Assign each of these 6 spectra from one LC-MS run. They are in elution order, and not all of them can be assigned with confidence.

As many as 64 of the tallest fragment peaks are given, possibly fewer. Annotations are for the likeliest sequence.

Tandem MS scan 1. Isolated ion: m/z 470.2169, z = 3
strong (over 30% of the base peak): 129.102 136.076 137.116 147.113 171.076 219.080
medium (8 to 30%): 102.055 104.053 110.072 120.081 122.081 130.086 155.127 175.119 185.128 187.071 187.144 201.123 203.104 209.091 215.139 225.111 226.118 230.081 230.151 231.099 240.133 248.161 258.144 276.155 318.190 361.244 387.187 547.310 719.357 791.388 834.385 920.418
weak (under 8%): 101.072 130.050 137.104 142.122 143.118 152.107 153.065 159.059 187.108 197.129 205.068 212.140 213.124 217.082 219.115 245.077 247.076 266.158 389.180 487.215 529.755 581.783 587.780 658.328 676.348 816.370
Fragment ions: imm E 102.055, imm M 104.053, y1-H2O 129.102, y1-NH3 130.086, y1 147.113, a2 219.080, y2-H2O 230.151, b2 247.076, y2 248.161, y3 361.244, y7-H2O 2+ 387.187, NKED internal 487.215, y5 547.310, y10 2+ 581.783, y6-H2O 658.328, y6 676.348, y7 791.388, y8 920.418
Top hit: N(deam)MNKEDEGEITK
Match confidence: 95%
Modified residues: deamidation on N1; Monoisotopic mass: 1407.6188 Da; Bonds covered: 8 of 11; Protein match: Tenascin (TNC, P24821); Position in protein: 748-759; Measured neutral mass: 1407.629 Da

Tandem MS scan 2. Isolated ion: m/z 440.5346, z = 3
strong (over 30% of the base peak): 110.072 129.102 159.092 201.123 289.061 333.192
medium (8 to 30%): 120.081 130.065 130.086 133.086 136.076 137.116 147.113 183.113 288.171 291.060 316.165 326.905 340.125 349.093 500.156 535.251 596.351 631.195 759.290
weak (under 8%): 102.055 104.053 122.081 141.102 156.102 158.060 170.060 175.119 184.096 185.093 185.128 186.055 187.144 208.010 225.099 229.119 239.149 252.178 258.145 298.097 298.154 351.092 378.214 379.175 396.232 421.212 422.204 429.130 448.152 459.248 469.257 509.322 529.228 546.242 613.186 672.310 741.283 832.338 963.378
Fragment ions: imm M 104.053, imm H 110.072, y1-H2O 129.102, y1-NH3 130.086, y1 147.113, imm W 159.092, a2 201.123, b2 229.119, y2-NH3 316.165, y2 333.192, HSD internal 340.125, C(cam)HSD internal 500.156, y4 535.251, y8 2+ 546.242, y5 672.310, y6 832.338, y7 963.378
Top hit: DLKMC(cam)HSDWK
Match confidence: 99%
Modified residues: carbamidomethylation on C5; Monoisotopic mass: 1318.5798 Da; Bonds covered: 7 of 9; Protein match: Collagen alpha-1(I) chain (COL1A1, P02452); Position in protein: 1261-1270; Measured neutral mass: 1318.582 Da

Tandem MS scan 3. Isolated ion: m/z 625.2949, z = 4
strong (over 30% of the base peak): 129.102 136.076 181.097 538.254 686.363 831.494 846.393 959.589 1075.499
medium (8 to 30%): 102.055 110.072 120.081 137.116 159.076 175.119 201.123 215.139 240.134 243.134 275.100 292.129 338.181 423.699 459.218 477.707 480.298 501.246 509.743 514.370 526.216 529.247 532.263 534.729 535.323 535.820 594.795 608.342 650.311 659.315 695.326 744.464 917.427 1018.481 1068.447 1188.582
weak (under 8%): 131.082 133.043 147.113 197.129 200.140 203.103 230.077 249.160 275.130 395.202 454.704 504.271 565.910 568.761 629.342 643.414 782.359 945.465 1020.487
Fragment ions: imm E 102.055, imm H 110.072, a2 131.082, imm C(cam) 133.043, imm Y 136.076, b2 159.076, y1 175.119, IE-CO internal 215.139, N(deam)N internal 230.077, b3-H2O 240.134, IE internal 243.134, y2 338.181, b4 395.202, y6 2+ 423.699, y7 2+ 459.218, b9 2+ 477.707, y3 501.246, a5 504.271, y8 2+ 509.743, b10-NH3 2+ 526.216, y9-H2O 2+ 529.247, b5 532.263, b10 2+ 534.729, y9 2+ 538.254, y10 2+ 594.795, y4 629.342, y11-H2O 2+ 650.311, y11 2+ 659.315, y5 686.363, b6 695.326, b7 782.359, y6 846.393, y7 917.427, y8 1018.481, b10 1068.447, y9 1075.499, y10 1188.582
Top hit: TGVHHYSGN(deam)NIELGTAC(cam)GKYYR
Match confidence: 80%
Other contenders: TGVHHYSGNN(deam)IELGTAC(cam)GKYYR, probability 20%
The fragments leave the site open.
Protein match: Large ribosomal subunit protein eL30 (RPL30, P62888); Position in protein: 69-90; Measured neutral mass: 2497.150 Da

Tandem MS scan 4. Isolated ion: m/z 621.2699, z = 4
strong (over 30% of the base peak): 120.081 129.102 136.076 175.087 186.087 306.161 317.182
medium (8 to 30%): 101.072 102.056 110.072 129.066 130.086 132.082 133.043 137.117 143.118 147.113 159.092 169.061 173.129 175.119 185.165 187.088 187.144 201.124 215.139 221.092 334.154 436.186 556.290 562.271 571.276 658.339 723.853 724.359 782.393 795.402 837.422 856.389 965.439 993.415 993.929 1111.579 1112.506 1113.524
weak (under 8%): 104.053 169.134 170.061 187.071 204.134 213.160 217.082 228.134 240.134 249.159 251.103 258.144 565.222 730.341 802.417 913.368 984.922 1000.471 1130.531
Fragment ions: imm Q 101.072, imm E 102.056, imm F 120.081, y1-H2O 129.102, y1-NH3 130.086, imm C(cam) 133.043, imm Y 136.076, y1 147.113, imm W 159.092, y2-H2O 258.144, a2 306.161, b2 334.154, y3 436.186, y4 565.222, y15 2+ 856.389, y8 965.439, y18-NH3 2+ 984.922, y18 2+ 993.415, y9 1112.506
Top hit: FWYGGC(cam)GGNENKFGSQKEC(cam)EK
Match confidence: 90%
Modified residues: carbamidomethylation on C6 and carbamidomethylation on C19; Monoisotopic mass: 2481.0478 Da; Bonds covered: 8 of 20; Protein match: Collagen alpha-3(VI) chain (COL6A3, P12111); Position in protein: 3140-3160; Measured neutral mass: 2481.050 Da

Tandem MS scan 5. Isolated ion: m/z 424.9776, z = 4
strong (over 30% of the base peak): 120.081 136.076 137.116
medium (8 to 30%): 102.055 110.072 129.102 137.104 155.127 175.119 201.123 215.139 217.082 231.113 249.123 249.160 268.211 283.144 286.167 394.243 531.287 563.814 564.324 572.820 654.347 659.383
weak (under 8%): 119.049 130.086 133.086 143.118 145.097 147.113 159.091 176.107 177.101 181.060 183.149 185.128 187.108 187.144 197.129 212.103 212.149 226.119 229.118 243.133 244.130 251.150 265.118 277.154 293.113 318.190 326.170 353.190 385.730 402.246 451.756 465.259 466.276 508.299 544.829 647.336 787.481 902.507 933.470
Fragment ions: imm E 102.055, imm F 120.081, imm Y 136.076, y1 175.119, LD-CO internal 201.123, a2 215.139, LD internal 229.118, b2 243.133, DK internal 244.130, YE-CO internal 265.118, YE internal 293.113, y6-NH3 2+ 385.730, y6 2+ 394.243, y3 402.246, y7 2+ 451.756, y8 2+ 508.299, y4 531.287, y9-H2O 2+ 563.814, y9 2+ 572.820, y10 2+ 654.347, y5 659.383, y6 787.481, y7 902.507
Top hit: IEFYELDKKENIR
Match confidence: 99%
Modified residues: none; Monoisotopic mass: 1695.8832 Da; Bonds covered: 10 of 12; Protein match: Phosphomannomutase 2 (PMM2, O15305); Position in protein: 142-154; Measured neutral mass: 1695.881 Da

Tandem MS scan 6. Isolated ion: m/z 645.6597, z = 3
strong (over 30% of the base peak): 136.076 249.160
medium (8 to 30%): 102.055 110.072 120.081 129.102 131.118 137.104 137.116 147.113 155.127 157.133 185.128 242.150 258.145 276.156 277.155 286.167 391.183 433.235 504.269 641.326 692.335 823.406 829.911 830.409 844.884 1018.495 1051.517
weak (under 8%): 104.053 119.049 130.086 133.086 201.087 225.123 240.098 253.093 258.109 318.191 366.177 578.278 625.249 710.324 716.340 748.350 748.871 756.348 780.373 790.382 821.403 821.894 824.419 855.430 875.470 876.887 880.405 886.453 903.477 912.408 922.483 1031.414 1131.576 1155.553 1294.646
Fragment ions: imm E 102.055, imm H 110.072, y1-H2O 129.102, y1-NH3 130.086, imm Y 136.076, y1 147.113, QI internal 242.150, a2 249.160, DH internal 253.093, y2-H2O 258.145, y2 276.156, b2 277.155, IDH internal 366.177, y3 391.183, y4 504.269, y5 641.326, y6 756.348, b13-H2O 2+ 821.403, b13-NH3 2+ 821.894, y13 2+ 829.911, b13 2+ 830.409, y14 2+ 886.453, b10 1294.646
Top hit: YLYLRN(deam)NQIDHIDEK
Match confidence: 65%
Other contenders: YLYLRNN(deam)QIDHIDEK, probability 20%; YLYLRNNQ(deam)IDHIDEK, probability 15%
The fragments leave the site open.
Protein match: Lumican (LUM, P51884); Position in protein: 70-84; Measured neutral mass: 1933.957 Da

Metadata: organism=Homo sapiens. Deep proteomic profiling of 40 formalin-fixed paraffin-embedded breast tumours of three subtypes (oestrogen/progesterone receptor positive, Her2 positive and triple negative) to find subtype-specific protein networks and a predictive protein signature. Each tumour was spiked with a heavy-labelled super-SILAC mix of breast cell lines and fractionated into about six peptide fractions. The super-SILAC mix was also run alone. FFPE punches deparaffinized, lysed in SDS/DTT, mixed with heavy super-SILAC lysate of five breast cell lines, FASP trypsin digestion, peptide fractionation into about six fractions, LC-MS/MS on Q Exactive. Sample conditions: material: breast tumour tissue (FFPE) spiked with super-SILAC mix. The proteins had been digested by trypsin. The peptide ions were fragmented by HCD.